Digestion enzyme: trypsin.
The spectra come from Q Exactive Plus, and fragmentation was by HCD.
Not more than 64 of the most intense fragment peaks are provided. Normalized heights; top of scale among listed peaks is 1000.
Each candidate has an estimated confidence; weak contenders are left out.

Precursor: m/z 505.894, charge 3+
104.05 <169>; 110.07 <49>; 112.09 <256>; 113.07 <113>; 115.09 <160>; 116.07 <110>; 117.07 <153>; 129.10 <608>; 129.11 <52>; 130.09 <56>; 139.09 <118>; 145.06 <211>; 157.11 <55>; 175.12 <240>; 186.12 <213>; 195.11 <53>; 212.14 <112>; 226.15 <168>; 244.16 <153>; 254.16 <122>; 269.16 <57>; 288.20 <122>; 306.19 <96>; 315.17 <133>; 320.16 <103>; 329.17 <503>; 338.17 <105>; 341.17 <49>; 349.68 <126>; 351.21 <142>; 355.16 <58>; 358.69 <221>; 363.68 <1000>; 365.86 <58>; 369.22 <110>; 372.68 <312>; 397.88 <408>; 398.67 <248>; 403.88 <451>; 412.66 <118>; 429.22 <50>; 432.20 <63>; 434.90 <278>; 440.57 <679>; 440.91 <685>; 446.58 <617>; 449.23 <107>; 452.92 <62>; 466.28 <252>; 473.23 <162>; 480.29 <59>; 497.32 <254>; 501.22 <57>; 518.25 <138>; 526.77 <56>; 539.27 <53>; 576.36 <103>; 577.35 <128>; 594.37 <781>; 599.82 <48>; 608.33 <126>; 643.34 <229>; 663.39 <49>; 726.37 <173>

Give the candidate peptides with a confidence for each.
1) SGMRS(ph)RS(ph)PPRPK (0.90)
2) S(ph)GMRSRS(ph)PPRPK (0.10)
Too few site-determining ions to place the modification firmly.

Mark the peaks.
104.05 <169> [M immonium]; 110.07 <49> [none]; 112.09 <256> [R-NH3 immonium]; 113.07 <113> [none]; 115.09 <160> [none]; 116.07 <110> [none]; 117.07 <153> [a2]; 129.10 <608> [y1-H2O]; 129.11 <52> [R immonium]; 130.09 <56> [y1-NH3]; 139.09 <118> [none]; 145.06 <211> [b2]; 157.11 <55> [none]; 175.12 <240> [none]; 186.12 <213> [none]; 195.11 <53> [none]; 212.14 <112> [none]; 226.15 <168> [y2-H2O]; 244.16 <153> [y2]; 254.16 <122> [none]; 269.16 <57> [none]; 288.20 <122> [none]; 306.19 <96> [none]; 315.17 <133> [none]; 320.16 <103> [none]; 329.17 <503> [b6-H3PO4++]; 338.17 <105> [none]; 341.17 <49> [none]; 349.68 <126> [none]; 351.21 <142> [internal PPR]; 355.16 <58> [none]; 358.69 <221> [none]; 363.68 <1000> [none]; 365.86 <58> [none]; 369.22 <110> [none]; 372.68 <312> [none]; 397.88 <408> [none]; 398.67 <248> [none]; 403.88 <451> [none]; 412.66 <118> [b7-H3PO4++]; 429.22 <50> [none]; 432.20 <63> [b4]; 434.90 <278> [none]; 440.57 <679> [none]; 440.91 <685> [none]; 446.58 <617> [none]; 449.23 <107> [none]; 452.92 <62> [none]; 466.28 <252> [none]; 473.23 <162> [p-H3PO4+++]; 480.29 <59> [y4-NH3]; 497.32 <254> [y4]; 501.22 <57> [b5-H3PO4]; 518.25 <138> [none]; 526.77 <56> [none]; 539.27 <53> [none]; 576.36 <103> [none]; 577.35 <128> [y5-NH3]; 594.37 <781> [y5]; 599.82 <48> [none]; 608.33 <126> [none]; 643.34 <229> [none]; 663.39 <49> [y6-H3PO4]; 726.37 <173> [none]

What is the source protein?
Splicing factor Cactin (CACTIN, Q8WUQ7), residues 67 to 78.